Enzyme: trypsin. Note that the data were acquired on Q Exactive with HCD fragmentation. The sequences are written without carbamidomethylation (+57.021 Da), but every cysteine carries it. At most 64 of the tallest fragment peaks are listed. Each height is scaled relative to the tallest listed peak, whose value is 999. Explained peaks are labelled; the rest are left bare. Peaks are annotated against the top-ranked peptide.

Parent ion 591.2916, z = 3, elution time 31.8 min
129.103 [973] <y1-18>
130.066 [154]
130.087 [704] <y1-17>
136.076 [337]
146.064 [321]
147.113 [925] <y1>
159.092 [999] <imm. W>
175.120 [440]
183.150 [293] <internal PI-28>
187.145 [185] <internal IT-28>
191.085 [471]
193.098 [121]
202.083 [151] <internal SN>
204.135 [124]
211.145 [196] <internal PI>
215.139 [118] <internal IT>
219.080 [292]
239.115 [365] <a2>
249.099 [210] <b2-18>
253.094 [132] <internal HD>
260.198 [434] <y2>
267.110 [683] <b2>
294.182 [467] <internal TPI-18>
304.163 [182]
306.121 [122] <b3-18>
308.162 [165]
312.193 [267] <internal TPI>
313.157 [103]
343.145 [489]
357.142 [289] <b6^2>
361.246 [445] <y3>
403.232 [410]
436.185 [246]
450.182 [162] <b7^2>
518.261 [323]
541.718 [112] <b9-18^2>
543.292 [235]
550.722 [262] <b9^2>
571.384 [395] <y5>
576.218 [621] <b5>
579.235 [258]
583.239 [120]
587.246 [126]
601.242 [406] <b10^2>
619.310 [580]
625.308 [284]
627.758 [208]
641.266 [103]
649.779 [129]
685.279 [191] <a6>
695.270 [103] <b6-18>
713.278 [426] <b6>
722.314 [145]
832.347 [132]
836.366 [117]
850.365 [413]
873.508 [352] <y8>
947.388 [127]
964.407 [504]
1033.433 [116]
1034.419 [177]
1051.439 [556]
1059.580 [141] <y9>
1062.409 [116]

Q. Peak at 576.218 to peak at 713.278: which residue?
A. Here the gap is 137.060, a match for histidine (H) with its residue mass of 137.059.

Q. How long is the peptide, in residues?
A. A total of 15 residues.

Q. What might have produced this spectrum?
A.
* HEGHDHWSNTPITIK: high